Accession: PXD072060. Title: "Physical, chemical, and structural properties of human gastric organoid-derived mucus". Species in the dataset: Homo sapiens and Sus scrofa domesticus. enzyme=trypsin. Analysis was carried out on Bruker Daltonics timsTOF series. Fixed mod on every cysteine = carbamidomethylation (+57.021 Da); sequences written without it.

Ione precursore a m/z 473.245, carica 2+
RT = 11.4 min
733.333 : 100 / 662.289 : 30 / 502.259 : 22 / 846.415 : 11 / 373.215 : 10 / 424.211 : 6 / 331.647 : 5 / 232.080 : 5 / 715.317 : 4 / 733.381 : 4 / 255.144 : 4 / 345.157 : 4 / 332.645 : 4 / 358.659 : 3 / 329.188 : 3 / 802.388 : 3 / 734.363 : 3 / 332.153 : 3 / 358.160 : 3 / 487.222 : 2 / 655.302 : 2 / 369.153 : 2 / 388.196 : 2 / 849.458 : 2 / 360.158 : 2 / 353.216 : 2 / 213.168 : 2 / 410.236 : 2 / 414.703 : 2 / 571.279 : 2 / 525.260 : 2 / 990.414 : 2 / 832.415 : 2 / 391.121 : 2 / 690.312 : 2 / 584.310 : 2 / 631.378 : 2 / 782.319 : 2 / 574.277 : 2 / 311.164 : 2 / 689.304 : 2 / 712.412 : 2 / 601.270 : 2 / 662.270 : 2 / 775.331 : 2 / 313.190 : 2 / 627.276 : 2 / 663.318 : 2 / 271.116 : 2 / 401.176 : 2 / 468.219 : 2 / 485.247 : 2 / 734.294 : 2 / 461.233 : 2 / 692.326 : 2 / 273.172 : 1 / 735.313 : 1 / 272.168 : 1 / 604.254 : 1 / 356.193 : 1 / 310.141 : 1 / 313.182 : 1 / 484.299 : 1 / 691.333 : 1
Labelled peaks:
mz,ion
733.333,y7
662.289,y6
846.415,y8
331.647,y6++
715.317,y7-H2O
255.144,y2-NH3
358.659,y7-NH3++
358.160,y7-H2O++
414.703,y8-H2O++
272.168,y2
Peptide: VLAGAM(ox)DPR (very likely, 90%)
Formula: C39H68N12O13S; Monoisotopic mass: 944.4750 Da; Cleavages seen: 4 of 8; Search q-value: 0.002; Residues whose order the peaks leave open: G4-D7, P8-R9